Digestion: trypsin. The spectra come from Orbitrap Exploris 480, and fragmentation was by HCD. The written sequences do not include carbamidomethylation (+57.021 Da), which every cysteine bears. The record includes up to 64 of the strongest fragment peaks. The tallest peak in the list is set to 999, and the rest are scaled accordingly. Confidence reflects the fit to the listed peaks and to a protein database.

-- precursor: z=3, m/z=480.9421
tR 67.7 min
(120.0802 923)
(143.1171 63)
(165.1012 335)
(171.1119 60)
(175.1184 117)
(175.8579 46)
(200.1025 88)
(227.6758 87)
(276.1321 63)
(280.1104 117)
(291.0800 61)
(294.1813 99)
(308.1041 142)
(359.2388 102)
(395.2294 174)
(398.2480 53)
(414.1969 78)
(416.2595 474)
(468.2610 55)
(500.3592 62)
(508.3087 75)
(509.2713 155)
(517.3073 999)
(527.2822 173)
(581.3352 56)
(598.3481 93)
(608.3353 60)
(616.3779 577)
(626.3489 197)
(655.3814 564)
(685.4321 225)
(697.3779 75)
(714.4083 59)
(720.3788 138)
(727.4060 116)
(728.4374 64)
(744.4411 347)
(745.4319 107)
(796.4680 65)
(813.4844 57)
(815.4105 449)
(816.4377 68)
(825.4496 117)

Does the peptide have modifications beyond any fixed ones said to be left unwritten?
Nope.

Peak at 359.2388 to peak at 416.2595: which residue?
Peak-to-peak difference 57.0207; matches glycine (G), residue mass 57.0215.

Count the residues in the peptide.
Its length is 15 residues.

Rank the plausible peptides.
LGLGADVAQVTGALR [0.99]

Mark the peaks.
517.3073 is y5; 616.3779 is y6; 416.2595 is y4; 744.4411 is y7; 626.3489 is b7; 527.2822 is b6; 509.2713 is b6-H2O; 825.4496 is b9; 175.1184 is y1; 727.4060 is y7-NH3; 359.2388 is y3; 200.1025 is int AQ; 414.1969 is int DVAQ; 697.3779 is b8; 143.1171 is a2; 171.1119 is b2; 608.3353 is b7-H2O; 398.2480 is y4-H2O

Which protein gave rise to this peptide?
Matrix metalloproteinase-9 (MMP9, P14780), residues 604 to 618.

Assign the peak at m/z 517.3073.
The signal at m/z 517.3073 is annotated y5: the last 5 residues (TGALR), charge 1+.